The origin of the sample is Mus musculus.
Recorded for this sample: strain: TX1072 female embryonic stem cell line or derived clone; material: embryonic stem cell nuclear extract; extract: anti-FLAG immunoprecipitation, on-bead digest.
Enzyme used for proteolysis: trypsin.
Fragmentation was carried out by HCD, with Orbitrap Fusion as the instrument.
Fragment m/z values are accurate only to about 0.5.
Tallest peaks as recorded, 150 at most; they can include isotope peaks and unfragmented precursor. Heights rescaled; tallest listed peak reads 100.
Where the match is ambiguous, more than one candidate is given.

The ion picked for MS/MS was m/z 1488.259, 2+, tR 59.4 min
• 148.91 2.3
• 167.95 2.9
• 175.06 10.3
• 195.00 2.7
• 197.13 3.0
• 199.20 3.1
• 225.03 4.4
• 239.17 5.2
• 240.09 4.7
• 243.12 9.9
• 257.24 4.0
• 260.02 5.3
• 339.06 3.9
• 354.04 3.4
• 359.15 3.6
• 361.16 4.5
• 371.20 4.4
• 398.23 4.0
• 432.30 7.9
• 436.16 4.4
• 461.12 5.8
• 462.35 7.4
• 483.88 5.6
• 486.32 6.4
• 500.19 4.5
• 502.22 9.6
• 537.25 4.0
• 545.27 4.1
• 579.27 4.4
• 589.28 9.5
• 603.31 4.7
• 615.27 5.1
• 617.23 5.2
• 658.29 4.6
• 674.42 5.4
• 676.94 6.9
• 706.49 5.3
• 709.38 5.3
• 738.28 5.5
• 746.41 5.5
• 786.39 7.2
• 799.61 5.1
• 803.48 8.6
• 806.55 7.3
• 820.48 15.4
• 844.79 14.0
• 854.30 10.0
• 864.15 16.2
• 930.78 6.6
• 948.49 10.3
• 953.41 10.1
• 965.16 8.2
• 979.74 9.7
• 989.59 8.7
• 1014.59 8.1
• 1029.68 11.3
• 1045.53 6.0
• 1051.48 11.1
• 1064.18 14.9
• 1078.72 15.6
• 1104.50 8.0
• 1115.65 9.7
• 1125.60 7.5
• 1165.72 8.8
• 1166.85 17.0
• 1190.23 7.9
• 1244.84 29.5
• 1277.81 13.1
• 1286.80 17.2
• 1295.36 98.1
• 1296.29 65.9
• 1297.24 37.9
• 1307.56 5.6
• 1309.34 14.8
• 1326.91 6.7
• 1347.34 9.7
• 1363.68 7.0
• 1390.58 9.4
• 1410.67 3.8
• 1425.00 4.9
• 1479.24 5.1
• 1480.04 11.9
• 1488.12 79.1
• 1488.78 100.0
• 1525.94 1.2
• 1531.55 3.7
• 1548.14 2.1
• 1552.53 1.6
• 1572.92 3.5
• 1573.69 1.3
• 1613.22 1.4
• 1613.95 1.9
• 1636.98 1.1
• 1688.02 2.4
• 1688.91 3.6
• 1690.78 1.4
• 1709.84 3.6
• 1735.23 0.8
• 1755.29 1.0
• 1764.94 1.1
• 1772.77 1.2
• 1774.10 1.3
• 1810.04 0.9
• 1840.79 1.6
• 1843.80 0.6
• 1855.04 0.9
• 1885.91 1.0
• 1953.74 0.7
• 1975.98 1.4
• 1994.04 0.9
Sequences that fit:
1. LASSEGFQKPSASLSQLESQNQLLQER, 0.99
Modified residues: none | Elemental formula: C126H207N37O46 | Precursor neutral mass: 2974.503 Da
Peak identities: 175.06 [y1] | 359.15 [b4] | 432.30 [y3] | 658.29 [y5] | 674.42 [b7-H2O] | 786.39 [y6] | 803.48 [b8-NH3] | 820.48 [b8] | 948.49 [b9] | 1014.59 [y18(2+)] | 1045.53 [b10] | 1078.72 [y19(2+)] | 1104.50 [a11] | 1115.65 [y9 or b11-NH3] | 1244.84 [y10 or y22(2+)] | 1309.34 [y23(2+)] | 1479.24 [precursor-H2O(2+)] | 1572.92 [y13]